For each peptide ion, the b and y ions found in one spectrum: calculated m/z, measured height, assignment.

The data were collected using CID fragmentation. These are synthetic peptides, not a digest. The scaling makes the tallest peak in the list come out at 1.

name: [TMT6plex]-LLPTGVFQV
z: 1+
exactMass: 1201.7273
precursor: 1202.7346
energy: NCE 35
Peak m/z	intensity	ion
343.254	0.06	b1
393.213	0.01	y3
456.338	0.49	b2
553.391	0.02	b3
650.351	0.01	y6
654.439	0.15	b4
711.460	0.38	b5
747.404	0.69	y7
810.529	0.85	b6
860.488	0.46	y8
957.597	0.72	b7
1085.656	1.00	b8

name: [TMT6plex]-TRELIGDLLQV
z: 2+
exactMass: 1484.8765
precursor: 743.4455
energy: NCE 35
Peak m/z	intensity	ion
246.145	0.01	y2
421.768	0.01	b5²⁺
450.279	0.01	b6²⁺
507.793	0.63	b7²⁺
564.335	0.15	b8²⁺
616.362	0.02	b3
620.877	0.28	b9²⁺
644.361	0.03	y6
684.906	1.00	b10²⁺
729.446	0.02	b4
842.530	0.05	b5
899.551	0.01	b6
1014.578	0.09	b7
1127.662	0.05	b8
1240.746	0.14	b9

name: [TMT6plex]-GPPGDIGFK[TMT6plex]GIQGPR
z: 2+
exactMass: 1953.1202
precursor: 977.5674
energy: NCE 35
Peak m/z	intensity	ion
287.192	0.04	b1
329.193	0.02	y3
384.244	0.02	b2
457.252	0.02	y4
566.345	0.01	y8²⁺
570.336	0.01	y5
594.856	0.02	y9²⁺
627.357	0.07	y6
651.398	0.50	y10²⁺
653.346	0.84	b5
664.392	0.03	b9²⁺
692.903	0.01	b10²⁺
708.912	0.04	y11²⁺
749.445	0.03	b11²⁺
766.430	0.07	b6
785.949	0.02	y13²⁺
813.474	0.08	b12²⁺
823.451	0.04	b7
834.475	0.83	y14²⁺
841.985	0.10	b13²⁺
890.512	0.03	b14²⁺
984.615	0.06	y7
1131.684	0.01	y8
1188.705	0.14	y9
1301.789	1.00	y10
1327.777	0.04	b9
1384.799	0.02	b10
1416.816	0.03	y11
1473.838	0.03	y12
1497.883	0.04	b11
1570.890	0.07	y13
1625.942	0.05	b12
1667.943	0.16	y14
1682.963	0.02	b13
1780.016	0.04	b14

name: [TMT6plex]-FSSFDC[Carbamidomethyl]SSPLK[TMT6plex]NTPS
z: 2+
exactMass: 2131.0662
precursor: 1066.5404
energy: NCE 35
Peak m/z	intensity	ion
377.239	0.03	b1
464.271	0.02	b2
536.814	0.02	y8²⁺
551.303	0.05	b3
580.330	0.03	y9²⁺
660.345	0.06	y10²⁺
698.371	0.09	b4
717.858	0.05	y11²⁺
775.451	0.12	y5
791.393	0.08	y12²⁺
813.398	0.55	b5
834.909	0.06	y13²⁺
857.947	0.24	b11²⁺
878.425	0.09	y14²⁺
888.535	0.09	y6
914.969	0.42	b12²⁺
965.493	1.00	b13²⁺
973.429	0.10	b6
985.588	0.25	y7
1014.019	0.14	b14²⁺
1072.620	0.01	y8
1147.493	0.11	b8
1159.652	0.04	y9
1244.546	0.05	b9
1319.683	0.24	y10
1357.630	0.06	b10
1434.710	0.06	y11
1581.778	0.04	y12
1668.810	0.03	y13
1714.887	0.04	b11
1755.842	0.05	y14

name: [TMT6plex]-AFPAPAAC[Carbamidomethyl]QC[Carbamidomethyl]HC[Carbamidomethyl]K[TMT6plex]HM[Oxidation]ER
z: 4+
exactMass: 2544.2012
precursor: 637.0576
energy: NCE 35
Peak m/z	intensity	ion
301.207	0.02	b1
414.873	0.02	y7³⁺
448.276	0.13	b2
451.197	0.02	y3
468.216	0.01	y8³⁺
473.261	0.02	y5²⁺
545.328	0.01	b3
553.276	0.03	y6²⁺
564.246	0.03	y10³⁺
587.925	0.03	y11³⁺
588.256	0.10	y4
611.604	0.02	y12³⁺
616.366	0.61	b4
621.805	1.00	y7²⁺
643.955	0.03	y13³⁺
653.325	0.03	b13³⁺
699.011	0.03	b14³⁺
699.985	0.03	y15³⁺
701.821	0.05	y8²⁺
720.839	0.01	b11²⁺
748.023	0.03	b15³⁺
749.008	0.02	y16³⁺
765.850	0.05	y9²⁺
784.456	0.04	b6
791.037	0.06	b16³⁺
800.855	0.01	b12²⁺
845.865	0.11	y10²⁺
855.493	0.04	b7
881.384	0.10	y11²⁺
916.902	0.08	y12²⁺
965.429	0.17	y13²⁺

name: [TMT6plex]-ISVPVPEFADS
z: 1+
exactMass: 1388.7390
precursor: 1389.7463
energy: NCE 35
Peak m/z	intensity	ion
430.286	0.14	b2
529.355	0.42	b3
626.407	0.10	b4
665.278	0.33	y6
725.476	0.69	b5
861.399	0.30	y8
951.571	0.19	b7
960.467	0.05	y9
1047.499	0.04	y10
1098.640	0.15	b8
1169.677	0.16	b9
1284.704	1.00	b10

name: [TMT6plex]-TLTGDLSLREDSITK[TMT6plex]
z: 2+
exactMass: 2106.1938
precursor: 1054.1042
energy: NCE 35
Peak m/z	intensity	ion
331.218	0.05	b1
376.276	0.15	y1
444.302	0.05	b2
477.323	0.14	y2
545.350	0.07	b3
590.407	0.05	y3
593.853	0.02	b9²⁺
602.371	0.03	b4
639.367	0.02	y9²⁺
658.375	0.02	b10²⁺
677.440	0.92	y4
695.909	0.86	y10²⁺
715.888	0.11	b11²⁺
717.398	0.68	b5
753.422	0.13	y11²⁺
759.404	0.02	b12²⁺
781.933	0.04	y12²⁺
792.466	0.10	y5
815.946	0.05	b13²⁺
830.482	0.10	b6
832.457	0.05	y13²⁺
866.470	0.10	b14²⁺
888.999	0.16	y14²⁺
917.514	0.09	b7
921.509	0.10	y6
1030.598	0.11	b8
1077.610	0.08	y7
1186.699	0.07	b9
1190.694	0.05	y8
1277.726	0.08	y9
1315.742	0.09	b10
1390.810	0.77	y10
1430.769	1.00	b11
1505.837	0.04	y11
1517.801	0.04	b12
1562.859	0.08	y12
1630.885	0.08	b13
1663.906	0.06	y13
1731.933	0.08	b14
1776.990	0.05	y14

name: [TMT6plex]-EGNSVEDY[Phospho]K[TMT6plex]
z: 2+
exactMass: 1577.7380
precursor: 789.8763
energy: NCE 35
Peak m/z	intensity	ion
359.213	0.11	b1
376.276	0.15	y1
416.234	0.05	b2
530.277	0.13	b3
617.309	0.13	b4
619.305	0.96	y2
716.378	0.25	b5
734.332	0.23	y3
845.420	0.49	b6
863.375	0.05	y4
960.447	1.00	b7
962.443	0.12	y5
1049.475	0.12	y6
1163.518	0.04	y7
1203.477	0.10	b8
1220.540	0.17	y8

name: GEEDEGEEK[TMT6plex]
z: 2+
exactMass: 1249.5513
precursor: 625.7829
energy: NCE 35
Peak m/z	intensity	ion
187.071	0.03	b2
316.114	0.08	b3
346.195	0.03	y4²⁺
376.276	0.71	y1
410.716	0.03	y5²⁺
431.141	0.15	b4
468.230	0.05	y6²⁺
505.318	0.95	y2
532.751	0.44	y7²⁺
560.183	0.40	b5
597.272	0.09	y8²⁺
634.361	0.19	y3
691.382	1.00	y4
746.247	0.35	b7
820.425	0.24	y5
875.290	0.33	b8
935.452	0.23	y6
1064.495	0.03	y7

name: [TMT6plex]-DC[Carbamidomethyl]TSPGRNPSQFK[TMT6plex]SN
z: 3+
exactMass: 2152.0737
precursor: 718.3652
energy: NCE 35
Peak m/z	intensity	ion
345.197	0.46	b1
502.245	0.88	b7²⁺
505.228	0.15	b2
518.785	0.06	y7²⁺
559.267	1.00	b8²⁺
577.351	0.10	y3
606.275	0.21	b3
607.793	0.06	b9²⁺
651.309	0.25	b10²⁺
653.857	0.06	y9²⁺
682.368	0.25	y10²⁺
693.307	0.77	b4
724.419	0.08	y4
730.894	0.12	y11²⁺
774.410	0.23	y12²⁺
788.872	0.12	b12²⁺
790.360	0.04	b5
824.934	0.15	y13²⁺
847.382	0.12	b6
852.478	0.15	y5
904.949	0.81	y14²⁺
939.510	0.08	y6
967.501	0.02	b13²⁺
1003.483	0.08	b7
1036.562	0.35	y7
1117.526	0.06	b8
1150.605	0.12	y8

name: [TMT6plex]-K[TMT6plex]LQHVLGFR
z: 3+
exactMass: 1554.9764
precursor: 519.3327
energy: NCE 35
Peak m/z	intensity	ion
175.119	0.05	y1
294.218	0.07	b1²⁺
350.760	0.07	b2²⁺
364.714	0.03	y6²⁺
379.209	0.06	y3
414.789	0.30	b3²⁺
483.318	0.55	b4²⁺
485.285	0.04	y8²⁺
492.293	0.18	y4
532.853	0.22	b5²⁺
587.428	0.04	b1
589.395	0.15	b6²⁺
591.361	0.14	y5
617.905	0.23	b7²⁺
691.440	0.26	b8²⁺
700.512	1.00	b2
728.420	0.13	y6
828.571	0.03	b3
856.479	0.03	y7
969.563	0.02	y8